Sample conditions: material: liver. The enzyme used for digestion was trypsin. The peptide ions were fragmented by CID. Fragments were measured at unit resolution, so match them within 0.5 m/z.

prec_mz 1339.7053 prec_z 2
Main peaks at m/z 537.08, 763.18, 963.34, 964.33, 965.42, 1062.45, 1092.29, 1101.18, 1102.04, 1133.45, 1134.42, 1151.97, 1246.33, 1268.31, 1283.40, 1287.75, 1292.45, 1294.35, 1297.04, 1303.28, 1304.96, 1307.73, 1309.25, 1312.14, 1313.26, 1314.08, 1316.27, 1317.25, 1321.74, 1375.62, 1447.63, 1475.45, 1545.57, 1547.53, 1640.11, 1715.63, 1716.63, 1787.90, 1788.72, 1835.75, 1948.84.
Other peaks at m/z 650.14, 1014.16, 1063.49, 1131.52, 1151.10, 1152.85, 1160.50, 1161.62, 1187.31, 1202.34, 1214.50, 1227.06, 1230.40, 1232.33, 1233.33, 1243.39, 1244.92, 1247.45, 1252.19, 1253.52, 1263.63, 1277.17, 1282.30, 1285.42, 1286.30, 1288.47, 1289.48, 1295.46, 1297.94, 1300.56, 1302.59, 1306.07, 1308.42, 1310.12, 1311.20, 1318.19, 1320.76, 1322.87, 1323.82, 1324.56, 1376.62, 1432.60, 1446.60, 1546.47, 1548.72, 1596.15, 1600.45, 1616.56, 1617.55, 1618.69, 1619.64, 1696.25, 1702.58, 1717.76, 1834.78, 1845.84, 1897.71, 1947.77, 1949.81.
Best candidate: [Carbamidomethyl]-VGYTPGVLTDATAELAVSLLLTTC[Carbamidomethyl]R (75%)
Peak annotations: {"y4": 537.08, "y5": 650.14, "y6": 763.18, "y8": 963.34, "y8 isotope": 964.33, "y9": 1062.45, "y9 isotope": 1063.49, "y21(2+)": 1101.18, "b11": 1131.52, "y10": 1133.45, "y22(2+)": 1151.97, "b12-H2O": 1214.50, "b13-H2O": 1285.42, "b13-H2O isotope": 1286.30, "y12": 1375.62, "y12 isotope": 1376.62, "b14": 1432.60, "y13": 1446.60, "b15": 1545.57, "b15 isotope": 1546.47, "y14": 1547.53, "y14 isotope": 1548.72, "b16": 1616.56, "b16 isotope": 1617.55, "y15": 1618.69, "y15 isotope": 1619.64, "b17": 1715.63, "y17": 1834.78, "y17 isotope": 1835.75, "y18": 1947.77, "y18 isotope": 1948.84}